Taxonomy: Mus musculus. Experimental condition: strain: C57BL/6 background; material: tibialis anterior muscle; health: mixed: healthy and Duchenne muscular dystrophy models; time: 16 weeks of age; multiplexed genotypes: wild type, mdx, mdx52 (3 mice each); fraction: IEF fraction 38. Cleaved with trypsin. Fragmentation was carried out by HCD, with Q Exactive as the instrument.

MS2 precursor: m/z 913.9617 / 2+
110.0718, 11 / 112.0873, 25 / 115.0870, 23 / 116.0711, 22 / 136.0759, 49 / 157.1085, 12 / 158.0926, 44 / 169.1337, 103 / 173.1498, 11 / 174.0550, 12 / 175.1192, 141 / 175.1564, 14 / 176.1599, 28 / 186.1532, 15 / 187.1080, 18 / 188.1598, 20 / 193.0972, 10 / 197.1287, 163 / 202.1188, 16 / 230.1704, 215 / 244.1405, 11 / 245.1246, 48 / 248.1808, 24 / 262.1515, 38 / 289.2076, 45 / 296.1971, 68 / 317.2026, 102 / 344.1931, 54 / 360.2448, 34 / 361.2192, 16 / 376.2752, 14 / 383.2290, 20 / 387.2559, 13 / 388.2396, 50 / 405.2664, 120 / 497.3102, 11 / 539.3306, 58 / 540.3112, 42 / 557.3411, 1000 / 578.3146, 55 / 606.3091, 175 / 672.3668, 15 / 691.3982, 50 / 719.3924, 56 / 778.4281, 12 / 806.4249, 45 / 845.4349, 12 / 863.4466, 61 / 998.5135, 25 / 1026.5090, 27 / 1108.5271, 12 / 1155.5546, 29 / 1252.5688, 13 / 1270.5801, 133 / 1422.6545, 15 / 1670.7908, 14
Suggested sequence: (tmt)-SAW(diox)LSGYEDPVVSR
Estimated confidence: strong
Modified residues: a TMT 6/10/11-plex tag on the N-terminus and dioxidation on W3 | Theoretical neutral mass: 1825.9049 Da | Error: +2.1 ppm | Cleavages seen: 12 of 13 | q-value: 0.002 | Protein match: Prolyl 4-hydroxylase subunit alpha-1 (P4ha1, Q60715) | Neutral mass: 1825.909 Da | Order not shown by the fragments: P10-V11
Marked peaks: 112.0873: immonium R-17 | 136.0759: immonium Y | 157.1085: y1-18 | 158.0926: y1-17 | 169.1337: PV-28 internal | 175.1192: y1 | 187.1080: VS internal | 197.1287: PV internal | 230.1704: cleaved tag | 244.1405: y2-18 | 245.1246: y2-17 | 262.1515: y2 | 289.2076: a1 | 296.1971: PVV internal | 317.2026: b1 | 344.1931: y3-17 | 360.2448: a2 | 361.2192: y3 | 383.2290: PVVS internal | 388.2396: b2 | 539.3306: y5-18 | 540.3112: y5-17 | 557.3411: y5 | 578.3146: a3 | 606.3091: b3 | 672.3668: y6 | 691.3982: a4 | 719.3924: b4 | 778.4281: a5 | 806.4249: b5 | 845.4349: b6-18 | 863.4466: b6 | 998.5135: a7 | 1026.5090: b7 | 1108.5271: y10 | 1155.5546: b8 | 1252.5688: b9-18 | 1270.5801: b9 | 1422.6545: y12-17